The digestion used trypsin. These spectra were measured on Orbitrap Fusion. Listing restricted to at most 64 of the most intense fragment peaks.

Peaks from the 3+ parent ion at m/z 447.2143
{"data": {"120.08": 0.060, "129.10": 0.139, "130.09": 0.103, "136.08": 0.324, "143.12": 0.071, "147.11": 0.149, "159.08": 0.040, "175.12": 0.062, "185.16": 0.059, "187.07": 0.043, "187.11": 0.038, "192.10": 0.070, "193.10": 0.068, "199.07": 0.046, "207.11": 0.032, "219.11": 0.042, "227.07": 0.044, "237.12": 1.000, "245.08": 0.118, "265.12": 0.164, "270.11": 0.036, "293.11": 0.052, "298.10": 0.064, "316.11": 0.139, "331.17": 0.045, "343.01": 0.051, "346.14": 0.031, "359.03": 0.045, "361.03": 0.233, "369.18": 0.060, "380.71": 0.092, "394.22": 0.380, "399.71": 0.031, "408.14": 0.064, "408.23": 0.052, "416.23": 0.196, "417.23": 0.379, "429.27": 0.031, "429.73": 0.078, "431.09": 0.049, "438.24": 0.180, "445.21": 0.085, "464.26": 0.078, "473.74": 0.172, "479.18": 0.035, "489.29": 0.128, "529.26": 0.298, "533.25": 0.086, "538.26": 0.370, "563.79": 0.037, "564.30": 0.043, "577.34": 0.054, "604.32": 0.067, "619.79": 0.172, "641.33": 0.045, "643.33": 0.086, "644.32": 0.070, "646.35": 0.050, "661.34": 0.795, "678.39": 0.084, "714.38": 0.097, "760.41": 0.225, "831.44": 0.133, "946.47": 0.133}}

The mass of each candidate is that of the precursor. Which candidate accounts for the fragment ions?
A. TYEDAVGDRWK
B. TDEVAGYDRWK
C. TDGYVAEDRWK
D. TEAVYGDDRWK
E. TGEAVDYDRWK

TYEDAVGDRWK, choice A. The counts of b and y ions that match are 14 for A, 4 for B, 4 for C, 4 for D and 5 for E.

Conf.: 0.99
Peak assignments: 147.11 [y1], 489.29 [y3], 604.32 [y4], 661.34 [y5], 331.17 [y5 2+], 760.41 [y6], 380.71 [y6 2+], 831.44 [y7], 416.23 [y7 2+], 946.47 [y8], 473.74 [y8 2+], 538.26 [y9 2+], 619.79 [y10 2+], 265.12 [b2], 129.10 [y1-H2O], 130.09 [y1-NH3], 643.33 [y5-H2O], 644.32 [y5-NH3], 529.26 [y9-H2O 2+], 237.12 [a2], 159.08 [internal-DA-CO], 187.07 [internal-DA], 227.07 [internal-ED-H2O], 245.08 [internal-ED], 293.11 [internal-YE], 298.10 [internal-EDA-H2O], 316.11 [internal-EDA], 408.14 [internal-YED], 479.18 [internal-YEDA], 136.08 [immonium Y]